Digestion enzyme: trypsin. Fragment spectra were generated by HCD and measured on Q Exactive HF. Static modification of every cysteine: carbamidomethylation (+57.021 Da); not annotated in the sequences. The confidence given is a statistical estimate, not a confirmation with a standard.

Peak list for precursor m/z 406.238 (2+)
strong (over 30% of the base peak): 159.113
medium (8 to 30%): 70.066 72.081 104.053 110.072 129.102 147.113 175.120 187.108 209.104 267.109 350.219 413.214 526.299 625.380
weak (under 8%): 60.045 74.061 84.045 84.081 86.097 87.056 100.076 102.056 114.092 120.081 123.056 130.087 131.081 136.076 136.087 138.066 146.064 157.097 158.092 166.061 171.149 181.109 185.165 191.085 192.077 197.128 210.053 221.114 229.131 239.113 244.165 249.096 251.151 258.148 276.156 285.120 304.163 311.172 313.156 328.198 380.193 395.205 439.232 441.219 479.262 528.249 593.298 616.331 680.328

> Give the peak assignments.
147.113: y1 | 276.156: y2 | 413.214: y3 | 526.299: y4 | 187.108: b2 | 129.102: y1-H2O | 130.087: y1-NH3 | 258.148: y2-H2O | 395.205: y3-H2O | 60.045: a1 | 159.113: a2 | 239.113: internal-HE-CO | 249.096: internal-HE-H2O | 251.151: internal-IH | 267.109: internal-HE | 350.219: internal-VIH | 380.193: internal-IHE | 479.262: internal-VIHE | 72.081: immonium V | 84.045: immonium E-H2O | 84.081: immonium K-NH3 | 86.097: immonium L/I | 102.056: immonium E | 110.072: immonium H

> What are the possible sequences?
{"SVVIHEK": "98%"}

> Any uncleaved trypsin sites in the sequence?
No site was missed.

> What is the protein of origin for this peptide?
Extracellular superoxide dismutase [Cu-Zn] (sod-4, P34461, Caenorhabditis elegans), residues 140 to 146.

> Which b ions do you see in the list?
b2.

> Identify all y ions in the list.
y1, y2, y3 and y4.